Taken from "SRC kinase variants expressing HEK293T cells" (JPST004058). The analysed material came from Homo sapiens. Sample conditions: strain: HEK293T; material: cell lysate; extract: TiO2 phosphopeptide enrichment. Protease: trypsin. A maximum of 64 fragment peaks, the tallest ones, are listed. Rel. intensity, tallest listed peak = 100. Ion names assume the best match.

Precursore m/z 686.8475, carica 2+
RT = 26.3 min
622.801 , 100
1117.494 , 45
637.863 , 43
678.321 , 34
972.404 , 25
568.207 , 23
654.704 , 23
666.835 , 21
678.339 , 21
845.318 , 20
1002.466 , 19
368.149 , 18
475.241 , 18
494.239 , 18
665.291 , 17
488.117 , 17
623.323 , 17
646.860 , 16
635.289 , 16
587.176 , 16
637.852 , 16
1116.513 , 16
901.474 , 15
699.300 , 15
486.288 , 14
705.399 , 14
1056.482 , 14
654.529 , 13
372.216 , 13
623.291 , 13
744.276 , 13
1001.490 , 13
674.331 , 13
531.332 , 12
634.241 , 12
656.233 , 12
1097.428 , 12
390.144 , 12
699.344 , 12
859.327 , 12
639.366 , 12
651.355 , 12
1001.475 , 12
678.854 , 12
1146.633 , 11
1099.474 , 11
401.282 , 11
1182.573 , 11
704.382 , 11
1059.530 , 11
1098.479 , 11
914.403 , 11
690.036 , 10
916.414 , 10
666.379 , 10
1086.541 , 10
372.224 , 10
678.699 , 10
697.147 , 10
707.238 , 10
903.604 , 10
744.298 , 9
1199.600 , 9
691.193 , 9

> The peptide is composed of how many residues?
10 residues.

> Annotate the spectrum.
y3 +LLR = 401.28, y7 = 1001.48, y8 +D = 1116.51, y9++ +K = 622.80, b3 +KKD = 372.22, b5 +Y[Phospho]E = 744.30, b7 +VE = 972.40, y8-H2O = 1098.48, y8-NH3 = 1099.47, precursor-H3PO4++ = 637.86, precursor-NH3++ = 678.34, internal DY[Phospho]EV = 587.18

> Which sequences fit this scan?
KKDY[Phospho]EVELLR
Reliability: 0.99
Other candidates: n/a

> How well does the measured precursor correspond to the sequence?
Calculated m/z: 686.8472; error: +0.4 ppm.